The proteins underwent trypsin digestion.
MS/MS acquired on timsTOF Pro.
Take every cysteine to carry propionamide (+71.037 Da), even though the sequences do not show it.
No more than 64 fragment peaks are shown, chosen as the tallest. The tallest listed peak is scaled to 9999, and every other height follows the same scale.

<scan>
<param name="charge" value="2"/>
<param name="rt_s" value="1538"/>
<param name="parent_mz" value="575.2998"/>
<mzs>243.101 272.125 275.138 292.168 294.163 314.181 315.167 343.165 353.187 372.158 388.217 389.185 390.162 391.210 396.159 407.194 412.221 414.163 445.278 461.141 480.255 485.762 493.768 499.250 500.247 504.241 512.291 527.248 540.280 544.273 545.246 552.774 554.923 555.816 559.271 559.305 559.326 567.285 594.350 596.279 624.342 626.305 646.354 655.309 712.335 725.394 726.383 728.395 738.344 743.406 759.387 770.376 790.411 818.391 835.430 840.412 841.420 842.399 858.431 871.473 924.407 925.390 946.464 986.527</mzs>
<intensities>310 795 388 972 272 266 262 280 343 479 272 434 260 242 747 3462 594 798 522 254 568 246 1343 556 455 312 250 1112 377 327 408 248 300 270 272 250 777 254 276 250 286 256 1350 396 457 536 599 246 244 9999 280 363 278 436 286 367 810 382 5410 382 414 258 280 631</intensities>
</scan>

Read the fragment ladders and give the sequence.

The precursor ion (m/z 575.2998, charge 2+) has a neutral mass of 1148.585 Da.

y series, read from the C-terminus, starting from water plus a proton (19.018):
y 445.278: +426.260 = a stretch that the mass alone does not identify
y 559.326: +114.048 = N
y 646.354: +87.028 = S
y 743.406: +97.052 = P
y 858.431: +115.025 = D
y 986.527: +128.096 = K
Difference between MH+ and the last y ion: 163.07 = Y

b ladder (N-terminus first), start = proton (1.007):
b2 292.168: +291.161 = a gap that fits K + Y (order open)
b3 407.194: +115.026 = D
b4 504.241: +97.047 = P
b 946.464: +442.223 = a stretch that the mass alone does not identify
MH+ minus water minus the last b ion: 185.12 = a gap that fits G + K (order open)

From b 946.464, y 445.278 and the neutral mass: 241.14 = a gap that fits L/I + Q (order open)

Sequence with mass gaps: YKDPSN<241.14><185.12>.

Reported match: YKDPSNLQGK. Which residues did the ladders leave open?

241.14: LQ, 241.143 by calculation
185.12: GK, 185.116 by calculation
The whole peptide comes to 1148.583 Da, against 1148.585 measured.

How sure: very strong, 99%
Fragment matches:
445.278,y4
559.326,y5
646.354,y6
743.406,y7
858.431,y8
986.527,y9
493.768,y9++
292.168,b2
407.194,b3
504.241,b4
946.464,b8
314.181,y3-H2O
315.167,y3-NH3
725.394,y7-H2O
726.383,y7-NH3
275.138,b2-NH3
389.185,b3-H2O
390.162,b3-NH3
412.221,internal-PSNL
414.163,internal-DPSN
540.280,internal-PSNLQ